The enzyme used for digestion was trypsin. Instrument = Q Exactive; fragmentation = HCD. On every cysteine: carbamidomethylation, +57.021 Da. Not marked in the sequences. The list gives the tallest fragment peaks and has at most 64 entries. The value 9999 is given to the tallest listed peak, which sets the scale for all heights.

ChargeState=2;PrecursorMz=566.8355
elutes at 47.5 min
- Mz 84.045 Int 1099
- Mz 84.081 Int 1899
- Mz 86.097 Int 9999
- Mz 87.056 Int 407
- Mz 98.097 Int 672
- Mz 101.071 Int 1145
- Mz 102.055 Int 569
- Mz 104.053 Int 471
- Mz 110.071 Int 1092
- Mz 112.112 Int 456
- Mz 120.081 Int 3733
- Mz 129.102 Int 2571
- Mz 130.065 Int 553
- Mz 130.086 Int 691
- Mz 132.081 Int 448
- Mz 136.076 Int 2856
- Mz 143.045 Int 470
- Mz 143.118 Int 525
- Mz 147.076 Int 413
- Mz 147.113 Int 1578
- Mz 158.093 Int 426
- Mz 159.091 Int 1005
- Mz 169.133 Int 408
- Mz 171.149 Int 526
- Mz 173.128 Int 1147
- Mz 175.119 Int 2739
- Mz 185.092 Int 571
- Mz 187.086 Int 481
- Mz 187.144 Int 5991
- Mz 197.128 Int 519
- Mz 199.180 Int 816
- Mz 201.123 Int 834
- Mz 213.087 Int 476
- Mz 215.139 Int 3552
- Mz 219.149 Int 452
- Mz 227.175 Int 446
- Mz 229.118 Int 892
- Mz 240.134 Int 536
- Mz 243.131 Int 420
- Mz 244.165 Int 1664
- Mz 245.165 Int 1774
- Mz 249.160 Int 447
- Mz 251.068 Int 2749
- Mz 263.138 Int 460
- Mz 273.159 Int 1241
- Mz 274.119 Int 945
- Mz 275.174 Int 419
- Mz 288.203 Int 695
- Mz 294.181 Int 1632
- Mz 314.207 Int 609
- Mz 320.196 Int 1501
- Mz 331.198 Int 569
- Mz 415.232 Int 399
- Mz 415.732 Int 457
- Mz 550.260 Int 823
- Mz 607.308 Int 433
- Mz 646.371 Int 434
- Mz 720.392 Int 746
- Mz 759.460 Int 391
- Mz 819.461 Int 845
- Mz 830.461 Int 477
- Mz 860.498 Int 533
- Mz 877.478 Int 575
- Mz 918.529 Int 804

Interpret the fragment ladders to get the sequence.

The precursor's neutral mass is 1131.656 Da, given m/z 566.8355 and charge 2+.

y ladder as read from the C-terminus, with water plus a proton (19.018) as the base:
y1 147.113: +128.095 = K
y2 244.165: +97.052 = P
y3 331.198: +87.033 = S
y5 607.308: +276.110 = possibly E + F
y6 720.392: +113.084 = L/I
y7 819.461: +99.069 = V
y8 918.529: +99.068 = V
From the final y ion to the whole peptide (MH+): 214.13 = possibly L/I + T

b fragments, read from the N-terminus, starting with one proton (1.007):
b2 215.139: +214.132 = possibly L/I + T
b3 314.207: +99.068 = V

Reading, N- to C-terminus: <214.132>VVL<276.110>SPK (unresolved stretches are given as masses). Each L may be isoleucine.

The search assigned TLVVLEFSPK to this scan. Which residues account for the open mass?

- TL: calculated 214.132, observed 214.132
- EF: calculated 276.111, observed 276.110
Calculated mass 1131.654 Da; observed 1131.656 Da.

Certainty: 99%
Peak annotations:
147.113  y1
244.165  y2
331.198  y3
607.308  y5
720.392  y6
819.461  y7
918.529  y8
215.139  b2
314.207  b3
129.102  y1-H2O
130.086  y1-NH3
197.128  b2-H2O
187.144  a2
185.092  int. SP
243.131  int. LE
84.045  immonium E-H2O
84.081  immonium K-NH3
86.097  immonium L/I
102.055  immonium E
120.081  immonium F